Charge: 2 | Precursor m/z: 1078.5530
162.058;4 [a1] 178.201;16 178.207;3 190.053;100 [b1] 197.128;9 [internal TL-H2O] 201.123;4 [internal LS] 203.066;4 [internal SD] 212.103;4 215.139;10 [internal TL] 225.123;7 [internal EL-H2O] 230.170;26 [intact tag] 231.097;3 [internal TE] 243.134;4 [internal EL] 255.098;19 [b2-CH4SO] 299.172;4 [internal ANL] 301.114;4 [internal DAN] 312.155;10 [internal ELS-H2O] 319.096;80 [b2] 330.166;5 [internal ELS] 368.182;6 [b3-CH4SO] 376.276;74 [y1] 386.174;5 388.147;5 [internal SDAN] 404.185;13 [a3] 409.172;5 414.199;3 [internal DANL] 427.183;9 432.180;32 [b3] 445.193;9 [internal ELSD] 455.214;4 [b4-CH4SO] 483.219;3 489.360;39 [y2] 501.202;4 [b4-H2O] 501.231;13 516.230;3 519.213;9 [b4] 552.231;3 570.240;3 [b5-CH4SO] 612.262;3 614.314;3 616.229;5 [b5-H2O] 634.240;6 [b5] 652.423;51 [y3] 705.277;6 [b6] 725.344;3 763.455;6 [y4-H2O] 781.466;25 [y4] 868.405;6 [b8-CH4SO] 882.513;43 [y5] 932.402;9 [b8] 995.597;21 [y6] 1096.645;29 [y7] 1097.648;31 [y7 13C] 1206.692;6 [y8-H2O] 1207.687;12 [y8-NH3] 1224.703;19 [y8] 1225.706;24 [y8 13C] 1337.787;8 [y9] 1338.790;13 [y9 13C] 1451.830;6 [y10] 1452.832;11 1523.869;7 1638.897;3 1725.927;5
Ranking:
1. [Acetyl]-M[Oxidation]ELSDANLQTLTEYLK[TMT6plex]	0.99
Mods: acetylation on the N-terminus, oxidation on M1 and a TMT 6/10/11-plex tag on K16; Molecular formula: C91[13C]4H155N20[15N]O33S; Error: -0.3 ppm; Bond coverage: 15 of 15; Protein match: Exportin-2 (Cse1l, Q9ERK4); Position in protein: 1-16; Organism: Mus musculus; Measured neutral mass: 2155.091 Da

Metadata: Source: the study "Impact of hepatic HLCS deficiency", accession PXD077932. Derived from Mus musculus. Recorded for this sample: run type: fraction series; material: liver; genotype: Hlcs floxed; time: 24 h fasted; tmt mix: eGFP-injected control and iCre-injected Hlcs liver knockout; fraction: 14. Peptides were generated by digestion with trypsin. The mass spectrometer used was Orbitrap Fusion Lumos, with HCD as the fragmentation method.